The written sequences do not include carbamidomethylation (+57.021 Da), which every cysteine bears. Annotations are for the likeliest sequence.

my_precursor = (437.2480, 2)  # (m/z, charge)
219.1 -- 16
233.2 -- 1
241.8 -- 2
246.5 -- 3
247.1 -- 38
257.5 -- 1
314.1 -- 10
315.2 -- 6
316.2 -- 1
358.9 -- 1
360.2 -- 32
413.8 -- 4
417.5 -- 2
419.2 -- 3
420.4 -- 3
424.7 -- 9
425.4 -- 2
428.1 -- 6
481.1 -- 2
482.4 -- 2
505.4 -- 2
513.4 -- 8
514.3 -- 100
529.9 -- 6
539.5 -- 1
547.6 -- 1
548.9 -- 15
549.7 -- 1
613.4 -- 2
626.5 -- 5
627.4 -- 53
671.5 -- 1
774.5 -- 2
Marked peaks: 219.1 a2 | 247.1 b2 | 314.1 y5(2+) | 360.2 b3 | 514.3 y4 | 627.4 y5 | 774.5 y6
Proposed peptide: VFIPTMR[Label:13C(6)15N(4)]
Match probability: 0.99
Runners-up: none
PTMs: a heavy SILAC label on R7
Formula: C34[13C]6H66N6[15N]4O9S
Theoretical neutral mass: 872.4818 Da
Mass error: -0.4 ppm
Explained intensity: 74%
Cleavages seen: 3 of 6
Source protein: Proline--tRNA ligase (proS, A6QGG3)
Position in protein: 6-12
Protein's organism: Staphylococcus aureus
Neutral mass: 872.481 Da

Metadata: The sample was obtained from Staphylococcus aureus subsp. aureus str. Newman. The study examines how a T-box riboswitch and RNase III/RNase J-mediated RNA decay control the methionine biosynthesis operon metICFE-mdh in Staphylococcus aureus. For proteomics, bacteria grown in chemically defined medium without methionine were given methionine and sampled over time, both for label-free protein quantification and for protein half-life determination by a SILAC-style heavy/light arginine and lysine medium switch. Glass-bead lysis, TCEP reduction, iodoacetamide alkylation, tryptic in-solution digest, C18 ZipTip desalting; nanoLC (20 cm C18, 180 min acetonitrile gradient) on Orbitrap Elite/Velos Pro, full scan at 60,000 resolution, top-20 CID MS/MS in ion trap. Sample conditions: strain: Newman; material: cells; medium: chemically defined medium without methionine; treatment: methionine addition after methionine deprivation; dose: 10 mM methionine. Digestion of the proteins employed trypsin. Fragment masses are of low resolution, good to about 0.5 m/z.